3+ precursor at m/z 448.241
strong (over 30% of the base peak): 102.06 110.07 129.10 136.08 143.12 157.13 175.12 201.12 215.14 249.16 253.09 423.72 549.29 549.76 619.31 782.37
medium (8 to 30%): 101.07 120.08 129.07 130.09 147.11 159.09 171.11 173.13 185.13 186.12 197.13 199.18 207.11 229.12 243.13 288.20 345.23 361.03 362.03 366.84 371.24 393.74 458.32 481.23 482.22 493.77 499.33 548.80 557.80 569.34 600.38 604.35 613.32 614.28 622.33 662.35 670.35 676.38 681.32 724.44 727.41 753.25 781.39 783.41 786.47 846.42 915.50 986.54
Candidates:
  VEQAEWTKPVR, 0.99
Molecular formula: C60H95N17O18; Monoisotopic mass: 1341.7041 Da; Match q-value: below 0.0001; Precursor neutral mass: 1341.701 Da
Labelled peaks: y1 175.12, y3 371.24, y3^2+ 186.12, y4 499.33, y5 600.38, y6 786.47, y6^2+ 393.74, y7 915.50, y8 986.54, y8^2+ 493.77, y9^2+ 557.80, y10^2+ 622.33, b2 229.12, y9-H2O^2+ 548.80, y9-NH3^2+ 549.29, y10-H2O^2+ 613.32, a2 201.12, immonium Q 101.07, immonium E 102.06, immonium W 159.09

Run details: Digestion was done with trypsin. Acquisition: HCD on Orbitrap Exploris 480.